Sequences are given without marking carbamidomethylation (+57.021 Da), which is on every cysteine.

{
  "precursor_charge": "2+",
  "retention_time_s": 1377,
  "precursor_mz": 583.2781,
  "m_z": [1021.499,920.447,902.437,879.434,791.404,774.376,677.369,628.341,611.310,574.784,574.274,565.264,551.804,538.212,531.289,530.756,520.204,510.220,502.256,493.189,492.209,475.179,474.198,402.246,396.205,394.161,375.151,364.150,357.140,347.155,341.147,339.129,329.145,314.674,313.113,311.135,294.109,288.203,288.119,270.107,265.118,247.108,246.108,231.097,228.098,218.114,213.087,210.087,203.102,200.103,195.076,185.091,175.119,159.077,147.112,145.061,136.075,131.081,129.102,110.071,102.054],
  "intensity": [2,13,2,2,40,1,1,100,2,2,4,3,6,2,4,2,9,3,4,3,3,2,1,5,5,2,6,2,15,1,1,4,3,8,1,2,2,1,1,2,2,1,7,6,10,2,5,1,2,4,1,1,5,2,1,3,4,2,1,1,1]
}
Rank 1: SGTEYPENLR
Chance of being right: 99%
Modified residues: none
Formula: C49H76N14O19
Precursor mass error: +0.5 ppm
Bonds covered: 8 of 9
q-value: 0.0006
Observed mass: 1164.542 Da
Peak identities: 102.054: immonium E | 131.081: int. GT-CO | 136.075: immonium Y | 145.061: b2 | 159.077: int. GT | 175.119: y1 | 203.102: int. TE-CO | 213.087: int. TE-H2O | 218.114: a3 | 228.098: b3-H2O | 231.097: int. TE | 246.108: b3 | 247.108: b3+i | 270.107: int. GTE-H2O | 288.119: int. GTE | 288.203: y2 | 314.674: y5(2+) | 341.147: int. PEN | 347.155: a4 | 357.140: b4-H2O | 375.151: b4 | 394.161: int. TEY | 396.205: y6(2+) | 402.246: y3 | 510.220: a5 | 520.204: b5-H2O | 530.756: y9-H2O(2+) | 531.289: y4 | 538.212: b5 | 574.274: parent-H2O(2+) | 574.784: parent-H2O(2+)+i | 611.310: y5-NH3 | 628.341: y5 | 774.376: y6-NH3 | 791.404: y6 | 902.437: y7-H2O | 920.447: y7 | 1021.499: y8

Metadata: Experimental condition: run type: standard; material: synthetic tryptic peptide pool. The instrument was Orbitrap Fusion ETD, and the fragmentation method was HCD. The peptides are synthetic standards.